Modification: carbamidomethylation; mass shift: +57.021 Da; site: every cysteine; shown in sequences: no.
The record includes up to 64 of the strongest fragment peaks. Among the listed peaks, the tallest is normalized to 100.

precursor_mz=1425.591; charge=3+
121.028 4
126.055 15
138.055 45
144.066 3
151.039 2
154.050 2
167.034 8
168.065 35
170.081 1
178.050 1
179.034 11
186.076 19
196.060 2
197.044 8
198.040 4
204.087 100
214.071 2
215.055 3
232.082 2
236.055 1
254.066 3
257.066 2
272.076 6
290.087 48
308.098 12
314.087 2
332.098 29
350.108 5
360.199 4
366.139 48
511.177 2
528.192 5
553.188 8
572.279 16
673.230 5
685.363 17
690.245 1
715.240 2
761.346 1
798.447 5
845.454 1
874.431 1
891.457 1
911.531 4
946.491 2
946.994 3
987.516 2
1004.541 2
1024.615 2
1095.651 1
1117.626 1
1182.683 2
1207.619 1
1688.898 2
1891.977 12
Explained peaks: 360.199: y3 | 572.279: y5 | 685.363: y6 | 798.447: y7 | 911.531: y8 | 1024.615: y9 | 1095.651: y10 | 1182.683: y11 | 891.457: b9 | 1004.541: b10 | 1117.626: b11 | 761.346: b8-NH3 | 874.431: b9-NH3 | 987.516: b10-NH3 | 138.055: HexNAc fragment oxonium | 144.066: HexNAc fragment oxonium | 168.065: HexNAc-2H2O oxonium | 186.076: HexNAc-H2O oxonium | 204.087: HexNAc oxonium | 290.087: NeuGc-H2O oxonium | 308.098: NeuGc oxonium | 366.139: HexHexNAc oxonium | 528.192: Hex2HexNAc oxonium | 946.491: Y1++ | 1688.898: Y0 | 1891.977: Y1 | 946.994: Y1++ M+1
Peptide: YTGNASALLILPDQGR plus an N-glycan near 2586 Da; its composition is open
Confidence: fairly confident
Alternatives: none in contention

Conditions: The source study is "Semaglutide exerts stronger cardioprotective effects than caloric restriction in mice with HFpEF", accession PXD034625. Species: Mus musculus. Conditions of this sample: material: blood plasma. Digestion of the proteins employed trypsin. Frag. method: HCD.